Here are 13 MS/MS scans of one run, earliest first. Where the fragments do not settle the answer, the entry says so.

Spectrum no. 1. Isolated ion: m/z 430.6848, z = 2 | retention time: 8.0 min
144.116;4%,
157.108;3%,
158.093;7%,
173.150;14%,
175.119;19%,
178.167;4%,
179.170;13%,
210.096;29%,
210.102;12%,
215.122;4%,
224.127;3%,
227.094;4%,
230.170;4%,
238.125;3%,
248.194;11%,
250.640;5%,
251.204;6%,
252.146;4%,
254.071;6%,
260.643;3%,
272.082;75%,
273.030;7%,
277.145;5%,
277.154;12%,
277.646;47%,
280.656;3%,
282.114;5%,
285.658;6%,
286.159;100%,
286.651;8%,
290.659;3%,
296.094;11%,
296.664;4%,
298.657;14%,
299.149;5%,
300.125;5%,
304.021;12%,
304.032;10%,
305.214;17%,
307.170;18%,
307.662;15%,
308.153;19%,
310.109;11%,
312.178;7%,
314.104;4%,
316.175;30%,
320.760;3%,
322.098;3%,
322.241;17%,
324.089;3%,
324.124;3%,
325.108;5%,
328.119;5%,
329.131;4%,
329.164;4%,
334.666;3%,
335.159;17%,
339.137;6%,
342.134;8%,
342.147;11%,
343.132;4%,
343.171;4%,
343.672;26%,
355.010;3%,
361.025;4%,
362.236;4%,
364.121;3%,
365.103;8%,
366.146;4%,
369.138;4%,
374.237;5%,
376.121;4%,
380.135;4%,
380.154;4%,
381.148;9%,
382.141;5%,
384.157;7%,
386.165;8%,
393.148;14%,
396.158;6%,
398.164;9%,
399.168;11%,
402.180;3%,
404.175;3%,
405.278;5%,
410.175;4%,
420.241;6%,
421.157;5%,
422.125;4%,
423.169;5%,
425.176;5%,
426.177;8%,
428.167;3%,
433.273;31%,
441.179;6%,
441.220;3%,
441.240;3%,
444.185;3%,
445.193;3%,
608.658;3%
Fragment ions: no assignments
Suggested sequence: unassigned

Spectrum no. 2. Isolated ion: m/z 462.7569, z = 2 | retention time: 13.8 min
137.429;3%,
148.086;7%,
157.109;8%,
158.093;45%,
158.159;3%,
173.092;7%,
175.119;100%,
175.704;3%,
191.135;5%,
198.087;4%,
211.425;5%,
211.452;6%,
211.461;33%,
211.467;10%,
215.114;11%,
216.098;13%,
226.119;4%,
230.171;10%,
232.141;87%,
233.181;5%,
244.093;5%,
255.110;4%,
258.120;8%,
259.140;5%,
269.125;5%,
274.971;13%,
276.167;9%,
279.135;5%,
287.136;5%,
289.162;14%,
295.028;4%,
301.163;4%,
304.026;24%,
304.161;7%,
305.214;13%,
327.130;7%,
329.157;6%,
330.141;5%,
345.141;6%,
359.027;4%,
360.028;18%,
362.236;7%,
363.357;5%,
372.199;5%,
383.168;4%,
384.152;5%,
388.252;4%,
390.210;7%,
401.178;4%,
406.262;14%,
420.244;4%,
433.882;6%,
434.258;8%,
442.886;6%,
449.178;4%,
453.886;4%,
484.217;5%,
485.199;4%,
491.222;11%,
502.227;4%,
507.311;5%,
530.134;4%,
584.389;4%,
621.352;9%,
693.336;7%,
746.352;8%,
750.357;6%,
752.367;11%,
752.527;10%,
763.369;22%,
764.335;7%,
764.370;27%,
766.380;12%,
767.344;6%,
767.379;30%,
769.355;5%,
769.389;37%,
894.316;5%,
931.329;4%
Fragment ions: no assignments
Suggested sequence: not identified

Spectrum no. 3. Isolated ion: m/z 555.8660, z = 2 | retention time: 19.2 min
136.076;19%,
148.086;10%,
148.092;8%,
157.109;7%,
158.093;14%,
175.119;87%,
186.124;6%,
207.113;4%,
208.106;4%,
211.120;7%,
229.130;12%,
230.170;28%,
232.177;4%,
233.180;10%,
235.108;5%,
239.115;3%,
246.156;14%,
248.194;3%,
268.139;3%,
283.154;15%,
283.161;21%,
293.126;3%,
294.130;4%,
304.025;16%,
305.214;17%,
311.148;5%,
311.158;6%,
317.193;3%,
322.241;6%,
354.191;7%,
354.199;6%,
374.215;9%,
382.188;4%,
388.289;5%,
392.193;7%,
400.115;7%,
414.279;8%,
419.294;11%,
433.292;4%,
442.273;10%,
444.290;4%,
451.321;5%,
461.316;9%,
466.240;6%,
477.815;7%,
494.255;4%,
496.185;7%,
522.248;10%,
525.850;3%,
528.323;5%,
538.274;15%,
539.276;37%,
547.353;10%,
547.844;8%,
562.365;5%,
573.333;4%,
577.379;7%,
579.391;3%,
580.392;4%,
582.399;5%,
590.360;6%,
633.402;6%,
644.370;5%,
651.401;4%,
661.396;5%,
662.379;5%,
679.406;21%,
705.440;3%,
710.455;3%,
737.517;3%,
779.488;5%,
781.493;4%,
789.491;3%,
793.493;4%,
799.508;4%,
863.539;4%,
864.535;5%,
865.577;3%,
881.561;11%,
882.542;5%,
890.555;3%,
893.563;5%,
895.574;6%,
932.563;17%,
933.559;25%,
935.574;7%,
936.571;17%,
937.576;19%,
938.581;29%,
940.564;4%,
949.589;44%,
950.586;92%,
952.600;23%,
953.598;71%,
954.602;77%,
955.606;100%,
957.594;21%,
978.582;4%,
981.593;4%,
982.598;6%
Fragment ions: no assignments
Suggested sequence: no reliable match

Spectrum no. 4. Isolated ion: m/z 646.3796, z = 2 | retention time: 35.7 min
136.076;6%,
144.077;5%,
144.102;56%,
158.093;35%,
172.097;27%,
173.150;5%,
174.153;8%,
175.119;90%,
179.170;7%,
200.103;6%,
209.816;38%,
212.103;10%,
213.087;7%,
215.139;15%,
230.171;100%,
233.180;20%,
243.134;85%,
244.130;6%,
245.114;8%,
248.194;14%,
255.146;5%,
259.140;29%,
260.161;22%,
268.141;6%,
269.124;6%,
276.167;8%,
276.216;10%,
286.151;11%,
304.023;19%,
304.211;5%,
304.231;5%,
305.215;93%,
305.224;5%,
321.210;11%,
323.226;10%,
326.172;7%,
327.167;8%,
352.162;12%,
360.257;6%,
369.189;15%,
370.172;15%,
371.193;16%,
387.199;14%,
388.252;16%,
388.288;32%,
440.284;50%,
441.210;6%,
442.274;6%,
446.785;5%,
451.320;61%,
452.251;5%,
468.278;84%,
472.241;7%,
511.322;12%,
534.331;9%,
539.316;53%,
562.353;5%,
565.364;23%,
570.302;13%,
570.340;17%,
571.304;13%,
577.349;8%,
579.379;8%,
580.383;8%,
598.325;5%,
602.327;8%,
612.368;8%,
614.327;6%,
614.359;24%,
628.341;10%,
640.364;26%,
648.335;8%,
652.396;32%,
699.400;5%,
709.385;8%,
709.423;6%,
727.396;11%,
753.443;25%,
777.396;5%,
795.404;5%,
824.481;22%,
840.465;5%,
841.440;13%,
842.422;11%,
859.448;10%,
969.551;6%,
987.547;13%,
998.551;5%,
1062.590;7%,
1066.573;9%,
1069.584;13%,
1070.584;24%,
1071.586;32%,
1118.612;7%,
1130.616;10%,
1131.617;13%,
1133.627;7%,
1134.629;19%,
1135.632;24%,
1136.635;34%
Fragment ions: no assignments
Suggested sequence: no reliable match

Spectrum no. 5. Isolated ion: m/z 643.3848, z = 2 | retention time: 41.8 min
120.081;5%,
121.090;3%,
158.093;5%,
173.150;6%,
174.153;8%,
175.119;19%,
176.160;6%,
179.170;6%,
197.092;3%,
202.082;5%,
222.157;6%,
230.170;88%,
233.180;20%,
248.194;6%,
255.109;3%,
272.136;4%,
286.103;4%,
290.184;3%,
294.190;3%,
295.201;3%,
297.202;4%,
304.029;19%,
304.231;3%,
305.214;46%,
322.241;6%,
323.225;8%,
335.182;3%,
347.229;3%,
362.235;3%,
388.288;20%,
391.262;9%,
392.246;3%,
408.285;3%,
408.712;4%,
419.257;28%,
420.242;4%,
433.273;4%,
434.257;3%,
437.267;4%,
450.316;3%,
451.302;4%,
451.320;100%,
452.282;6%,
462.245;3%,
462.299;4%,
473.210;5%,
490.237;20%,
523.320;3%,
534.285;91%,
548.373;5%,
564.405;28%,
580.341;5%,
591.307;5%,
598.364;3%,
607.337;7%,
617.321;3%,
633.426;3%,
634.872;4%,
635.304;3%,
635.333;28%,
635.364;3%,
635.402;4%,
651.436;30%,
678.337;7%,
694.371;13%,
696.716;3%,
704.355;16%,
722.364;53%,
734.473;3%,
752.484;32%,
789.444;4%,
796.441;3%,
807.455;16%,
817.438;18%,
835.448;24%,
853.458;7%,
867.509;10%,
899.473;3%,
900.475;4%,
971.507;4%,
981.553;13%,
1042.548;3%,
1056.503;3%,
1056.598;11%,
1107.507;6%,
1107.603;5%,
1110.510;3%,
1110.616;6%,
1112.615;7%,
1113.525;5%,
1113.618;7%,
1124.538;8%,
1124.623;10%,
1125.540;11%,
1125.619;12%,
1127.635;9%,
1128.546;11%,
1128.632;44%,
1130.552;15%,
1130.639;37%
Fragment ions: no assignments
Suggested sequence: unidentified

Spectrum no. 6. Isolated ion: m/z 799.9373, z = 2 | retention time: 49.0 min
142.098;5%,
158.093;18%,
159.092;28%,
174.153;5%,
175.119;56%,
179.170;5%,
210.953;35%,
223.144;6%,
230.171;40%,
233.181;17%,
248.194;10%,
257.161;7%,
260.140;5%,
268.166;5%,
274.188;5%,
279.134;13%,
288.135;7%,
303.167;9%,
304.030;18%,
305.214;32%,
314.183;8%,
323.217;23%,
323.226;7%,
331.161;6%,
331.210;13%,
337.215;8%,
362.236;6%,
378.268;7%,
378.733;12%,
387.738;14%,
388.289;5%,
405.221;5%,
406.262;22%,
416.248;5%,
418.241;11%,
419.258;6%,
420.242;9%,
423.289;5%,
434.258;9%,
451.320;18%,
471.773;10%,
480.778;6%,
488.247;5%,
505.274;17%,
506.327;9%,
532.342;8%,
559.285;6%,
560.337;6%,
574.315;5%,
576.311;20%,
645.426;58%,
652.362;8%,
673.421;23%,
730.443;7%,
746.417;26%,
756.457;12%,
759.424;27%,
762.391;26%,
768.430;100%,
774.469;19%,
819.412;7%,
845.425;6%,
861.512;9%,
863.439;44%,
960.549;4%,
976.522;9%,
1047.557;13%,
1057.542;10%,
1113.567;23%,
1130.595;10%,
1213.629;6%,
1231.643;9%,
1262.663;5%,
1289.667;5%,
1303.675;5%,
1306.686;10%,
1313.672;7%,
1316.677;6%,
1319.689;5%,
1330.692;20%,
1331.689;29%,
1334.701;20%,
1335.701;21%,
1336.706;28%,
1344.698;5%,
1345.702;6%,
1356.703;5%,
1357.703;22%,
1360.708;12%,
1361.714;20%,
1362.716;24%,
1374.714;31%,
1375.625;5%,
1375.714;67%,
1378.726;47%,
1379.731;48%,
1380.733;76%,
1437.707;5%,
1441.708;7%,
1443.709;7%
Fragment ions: no assignments
Suggested sequence: no reliable match

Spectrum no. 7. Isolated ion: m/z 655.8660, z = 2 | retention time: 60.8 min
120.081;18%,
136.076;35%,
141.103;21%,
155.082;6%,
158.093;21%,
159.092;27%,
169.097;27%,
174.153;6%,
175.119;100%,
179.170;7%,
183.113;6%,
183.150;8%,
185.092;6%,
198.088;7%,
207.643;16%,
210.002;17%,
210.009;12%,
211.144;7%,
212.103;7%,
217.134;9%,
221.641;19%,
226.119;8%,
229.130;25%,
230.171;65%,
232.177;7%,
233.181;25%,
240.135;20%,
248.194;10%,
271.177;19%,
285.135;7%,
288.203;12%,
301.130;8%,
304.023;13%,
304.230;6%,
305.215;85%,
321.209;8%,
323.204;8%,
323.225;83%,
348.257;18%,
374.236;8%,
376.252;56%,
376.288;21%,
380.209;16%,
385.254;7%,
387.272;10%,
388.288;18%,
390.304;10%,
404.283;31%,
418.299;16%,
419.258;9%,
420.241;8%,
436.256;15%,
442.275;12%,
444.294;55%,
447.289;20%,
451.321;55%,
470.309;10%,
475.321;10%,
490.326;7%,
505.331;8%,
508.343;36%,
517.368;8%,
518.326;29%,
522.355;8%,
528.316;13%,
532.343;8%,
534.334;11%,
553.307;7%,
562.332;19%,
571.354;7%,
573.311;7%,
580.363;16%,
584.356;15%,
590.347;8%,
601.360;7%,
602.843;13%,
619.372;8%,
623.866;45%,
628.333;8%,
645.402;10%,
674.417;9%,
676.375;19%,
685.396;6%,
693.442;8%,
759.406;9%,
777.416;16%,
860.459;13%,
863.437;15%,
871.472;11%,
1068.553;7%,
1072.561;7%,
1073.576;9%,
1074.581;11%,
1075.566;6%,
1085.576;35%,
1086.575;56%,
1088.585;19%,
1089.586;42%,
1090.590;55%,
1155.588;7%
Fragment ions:
175.119: y1
288.203: y2
387.272: y3
376.252: b1
562.332: b2
676.375: b3
777.416: b4
158.093: y1-NH3
271.177: y2-NH3
470.309: y4-CH4SO
571.354: y5-CH4SO
685.396: y6-CH4SO
759.406: b4-H2O
860.459: b5-CH4SO
348.257: a1
534.334: a2
623.866: parent-CH4SO^2
159.092: imm W
305.215: intact tag
Suggested sequence: [TMTpro]-AWNTM[Oxidation]VLR
Certainty: 90%
Lower-ranked matches: n/a
Calculated monoisotopic mass: 1309.7137 Da; From protein: Glycogen phosphorylase, liver form (Pygl, P09811); Taxon: Rattus norvegicus; Residues whose order the peaks leave open: none

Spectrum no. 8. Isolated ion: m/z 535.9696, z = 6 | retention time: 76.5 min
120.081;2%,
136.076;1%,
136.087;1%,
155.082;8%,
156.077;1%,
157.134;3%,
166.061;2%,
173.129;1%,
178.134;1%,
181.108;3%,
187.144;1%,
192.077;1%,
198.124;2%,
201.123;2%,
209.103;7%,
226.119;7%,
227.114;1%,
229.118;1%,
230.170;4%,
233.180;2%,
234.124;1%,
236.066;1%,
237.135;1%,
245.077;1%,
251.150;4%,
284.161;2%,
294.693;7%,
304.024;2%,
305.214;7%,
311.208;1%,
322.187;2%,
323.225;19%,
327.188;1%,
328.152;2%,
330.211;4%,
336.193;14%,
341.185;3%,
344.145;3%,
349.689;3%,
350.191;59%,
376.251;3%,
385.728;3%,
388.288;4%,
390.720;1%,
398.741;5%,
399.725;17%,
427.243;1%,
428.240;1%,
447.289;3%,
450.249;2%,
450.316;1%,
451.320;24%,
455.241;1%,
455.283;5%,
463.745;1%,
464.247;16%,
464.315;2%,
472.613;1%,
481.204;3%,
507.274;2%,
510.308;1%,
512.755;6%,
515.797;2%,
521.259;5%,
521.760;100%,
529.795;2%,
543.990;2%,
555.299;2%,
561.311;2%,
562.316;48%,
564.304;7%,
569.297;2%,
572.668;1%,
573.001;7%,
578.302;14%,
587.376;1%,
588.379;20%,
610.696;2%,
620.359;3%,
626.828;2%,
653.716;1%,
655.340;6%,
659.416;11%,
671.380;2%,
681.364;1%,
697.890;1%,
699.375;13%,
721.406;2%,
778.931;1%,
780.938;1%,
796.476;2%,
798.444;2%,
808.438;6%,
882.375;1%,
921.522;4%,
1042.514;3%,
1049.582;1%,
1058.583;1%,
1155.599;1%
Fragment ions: no assignments
Suggested sequence: no reliable match

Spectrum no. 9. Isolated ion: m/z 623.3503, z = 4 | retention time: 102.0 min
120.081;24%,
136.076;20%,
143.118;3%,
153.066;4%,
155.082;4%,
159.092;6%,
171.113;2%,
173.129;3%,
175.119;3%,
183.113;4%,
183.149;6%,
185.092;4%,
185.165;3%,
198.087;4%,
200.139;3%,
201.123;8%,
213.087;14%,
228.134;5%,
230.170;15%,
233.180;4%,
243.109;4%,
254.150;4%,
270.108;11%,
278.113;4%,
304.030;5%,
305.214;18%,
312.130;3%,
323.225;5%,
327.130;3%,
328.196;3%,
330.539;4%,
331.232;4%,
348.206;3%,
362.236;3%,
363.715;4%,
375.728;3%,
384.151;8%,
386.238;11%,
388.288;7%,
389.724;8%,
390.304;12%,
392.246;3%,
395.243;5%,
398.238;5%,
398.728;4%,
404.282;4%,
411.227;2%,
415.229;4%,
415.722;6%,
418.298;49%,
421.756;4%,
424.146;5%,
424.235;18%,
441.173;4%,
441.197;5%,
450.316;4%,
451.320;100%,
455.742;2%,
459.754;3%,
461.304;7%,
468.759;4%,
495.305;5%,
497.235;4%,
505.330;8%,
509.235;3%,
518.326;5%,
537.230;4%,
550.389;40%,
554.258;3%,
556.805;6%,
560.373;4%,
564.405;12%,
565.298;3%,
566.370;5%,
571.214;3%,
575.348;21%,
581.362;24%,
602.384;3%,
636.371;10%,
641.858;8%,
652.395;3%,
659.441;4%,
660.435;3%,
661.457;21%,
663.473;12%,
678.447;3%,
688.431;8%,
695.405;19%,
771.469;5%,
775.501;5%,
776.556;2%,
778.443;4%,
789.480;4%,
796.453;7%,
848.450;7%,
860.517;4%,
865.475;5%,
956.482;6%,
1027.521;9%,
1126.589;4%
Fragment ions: no assignments
Suggested sequence: no confident match

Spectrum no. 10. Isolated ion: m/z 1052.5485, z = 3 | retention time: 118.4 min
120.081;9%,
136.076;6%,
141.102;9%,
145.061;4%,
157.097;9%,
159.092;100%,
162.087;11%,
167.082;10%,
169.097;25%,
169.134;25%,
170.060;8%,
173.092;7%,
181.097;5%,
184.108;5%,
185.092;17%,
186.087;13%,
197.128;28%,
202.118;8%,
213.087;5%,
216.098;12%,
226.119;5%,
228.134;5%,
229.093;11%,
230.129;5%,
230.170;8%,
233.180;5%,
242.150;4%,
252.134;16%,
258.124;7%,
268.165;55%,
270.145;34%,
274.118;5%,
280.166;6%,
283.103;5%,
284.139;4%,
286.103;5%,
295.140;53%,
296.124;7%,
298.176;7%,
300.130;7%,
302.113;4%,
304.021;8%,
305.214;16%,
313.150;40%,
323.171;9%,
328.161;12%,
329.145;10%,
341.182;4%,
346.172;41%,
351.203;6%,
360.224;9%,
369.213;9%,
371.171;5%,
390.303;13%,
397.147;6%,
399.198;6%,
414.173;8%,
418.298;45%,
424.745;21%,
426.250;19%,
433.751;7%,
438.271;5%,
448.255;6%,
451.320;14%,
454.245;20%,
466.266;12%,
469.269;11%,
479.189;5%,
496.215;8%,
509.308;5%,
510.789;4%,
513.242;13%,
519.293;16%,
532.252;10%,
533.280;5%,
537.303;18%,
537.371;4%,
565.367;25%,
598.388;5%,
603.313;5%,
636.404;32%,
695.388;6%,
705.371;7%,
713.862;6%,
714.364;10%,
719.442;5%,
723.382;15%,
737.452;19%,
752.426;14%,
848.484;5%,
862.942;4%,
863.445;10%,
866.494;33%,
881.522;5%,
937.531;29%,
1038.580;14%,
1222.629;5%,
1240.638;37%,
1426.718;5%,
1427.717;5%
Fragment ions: no assignments
Suggested sequence: unidentified

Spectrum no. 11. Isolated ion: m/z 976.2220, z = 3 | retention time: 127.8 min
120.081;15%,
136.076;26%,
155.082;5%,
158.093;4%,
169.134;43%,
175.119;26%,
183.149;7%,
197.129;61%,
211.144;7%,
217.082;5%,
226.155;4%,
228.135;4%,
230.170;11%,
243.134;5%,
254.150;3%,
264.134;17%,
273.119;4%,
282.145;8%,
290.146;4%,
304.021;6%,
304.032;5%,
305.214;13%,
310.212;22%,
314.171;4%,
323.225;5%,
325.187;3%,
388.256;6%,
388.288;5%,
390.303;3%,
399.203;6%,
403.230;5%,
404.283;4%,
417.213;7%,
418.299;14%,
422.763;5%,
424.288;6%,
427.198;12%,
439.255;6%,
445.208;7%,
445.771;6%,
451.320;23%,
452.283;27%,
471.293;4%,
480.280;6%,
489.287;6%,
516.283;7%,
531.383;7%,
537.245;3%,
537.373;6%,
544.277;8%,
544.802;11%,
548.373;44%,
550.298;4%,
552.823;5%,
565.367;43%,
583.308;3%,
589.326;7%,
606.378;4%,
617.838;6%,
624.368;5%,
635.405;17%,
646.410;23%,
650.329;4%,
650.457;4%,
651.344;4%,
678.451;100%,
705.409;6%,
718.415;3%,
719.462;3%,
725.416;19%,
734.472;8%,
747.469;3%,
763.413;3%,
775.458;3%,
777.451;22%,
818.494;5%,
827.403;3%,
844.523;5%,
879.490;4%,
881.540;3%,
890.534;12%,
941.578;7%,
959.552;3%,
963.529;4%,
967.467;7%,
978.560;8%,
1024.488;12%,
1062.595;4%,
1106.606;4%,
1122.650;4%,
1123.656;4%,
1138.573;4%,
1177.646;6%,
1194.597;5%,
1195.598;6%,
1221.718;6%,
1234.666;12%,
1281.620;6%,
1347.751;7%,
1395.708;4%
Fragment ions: no assignments
Suggested sequence: not identified

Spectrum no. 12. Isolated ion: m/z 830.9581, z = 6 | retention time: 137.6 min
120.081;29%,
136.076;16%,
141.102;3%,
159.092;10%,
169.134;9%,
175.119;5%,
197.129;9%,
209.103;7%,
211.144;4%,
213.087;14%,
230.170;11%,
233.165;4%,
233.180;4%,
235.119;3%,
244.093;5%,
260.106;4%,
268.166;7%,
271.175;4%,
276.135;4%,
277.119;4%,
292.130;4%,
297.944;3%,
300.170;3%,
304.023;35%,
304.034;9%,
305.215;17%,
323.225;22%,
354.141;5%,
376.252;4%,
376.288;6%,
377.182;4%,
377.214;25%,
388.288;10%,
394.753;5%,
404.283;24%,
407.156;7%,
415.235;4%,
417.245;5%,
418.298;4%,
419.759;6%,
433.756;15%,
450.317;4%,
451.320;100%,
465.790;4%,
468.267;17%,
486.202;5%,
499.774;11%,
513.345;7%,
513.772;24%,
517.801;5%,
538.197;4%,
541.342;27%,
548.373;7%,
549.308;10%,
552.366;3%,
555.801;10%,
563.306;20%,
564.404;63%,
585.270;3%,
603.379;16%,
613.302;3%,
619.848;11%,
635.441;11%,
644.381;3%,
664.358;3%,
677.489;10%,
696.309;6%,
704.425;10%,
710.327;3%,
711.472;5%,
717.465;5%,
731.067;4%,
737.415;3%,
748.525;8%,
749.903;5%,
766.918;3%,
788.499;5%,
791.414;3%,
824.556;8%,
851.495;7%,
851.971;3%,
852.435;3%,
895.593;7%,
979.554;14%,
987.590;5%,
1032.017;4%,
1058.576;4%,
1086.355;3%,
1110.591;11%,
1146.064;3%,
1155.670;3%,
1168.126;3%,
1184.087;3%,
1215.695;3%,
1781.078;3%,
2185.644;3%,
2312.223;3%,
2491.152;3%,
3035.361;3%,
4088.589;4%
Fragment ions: no assignments
Suggested sequence: unidentified

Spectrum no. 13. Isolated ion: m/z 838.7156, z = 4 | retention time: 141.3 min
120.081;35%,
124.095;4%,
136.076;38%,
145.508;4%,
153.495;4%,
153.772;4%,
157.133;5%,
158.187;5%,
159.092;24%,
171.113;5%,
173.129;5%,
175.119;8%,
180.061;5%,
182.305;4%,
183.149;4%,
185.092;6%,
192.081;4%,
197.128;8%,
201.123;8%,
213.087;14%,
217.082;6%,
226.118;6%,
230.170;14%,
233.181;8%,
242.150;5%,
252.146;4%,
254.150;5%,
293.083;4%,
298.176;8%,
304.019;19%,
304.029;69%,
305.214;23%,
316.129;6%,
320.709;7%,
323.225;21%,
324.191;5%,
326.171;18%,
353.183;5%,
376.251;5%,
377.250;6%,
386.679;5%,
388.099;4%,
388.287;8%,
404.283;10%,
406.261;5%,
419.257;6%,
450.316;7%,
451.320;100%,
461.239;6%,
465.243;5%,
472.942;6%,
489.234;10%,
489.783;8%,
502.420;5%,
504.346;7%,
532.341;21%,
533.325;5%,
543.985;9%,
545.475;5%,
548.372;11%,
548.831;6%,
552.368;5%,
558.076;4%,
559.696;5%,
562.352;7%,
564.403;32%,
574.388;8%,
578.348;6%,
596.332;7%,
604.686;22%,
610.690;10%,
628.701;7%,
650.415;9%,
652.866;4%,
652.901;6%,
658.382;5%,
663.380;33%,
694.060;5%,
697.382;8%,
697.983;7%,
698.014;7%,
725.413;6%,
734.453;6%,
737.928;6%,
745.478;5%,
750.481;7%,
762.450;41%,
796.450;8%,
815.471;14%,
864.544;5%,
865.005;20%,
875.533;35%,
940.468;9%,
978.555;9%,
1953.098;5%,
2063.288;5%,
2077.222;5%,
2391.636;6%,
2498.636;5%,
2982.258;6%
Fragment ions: no assignments
Suggested sequence: unassigned

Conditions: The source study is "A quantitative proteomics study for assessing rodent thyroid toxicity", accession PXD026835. This sample is of Rattus norvegicus origin. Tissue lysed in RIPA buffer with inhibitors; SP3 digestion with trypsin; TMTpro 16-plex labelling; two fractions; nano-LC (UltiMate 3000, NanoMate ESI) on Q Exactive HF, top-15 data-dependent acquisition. Sample details: strain: Wistar (RjHan:WI), male; material: liver; fraction: 1. Proteins were digested with trypsin. Run on Q Exactive HF, fragmented with HCD.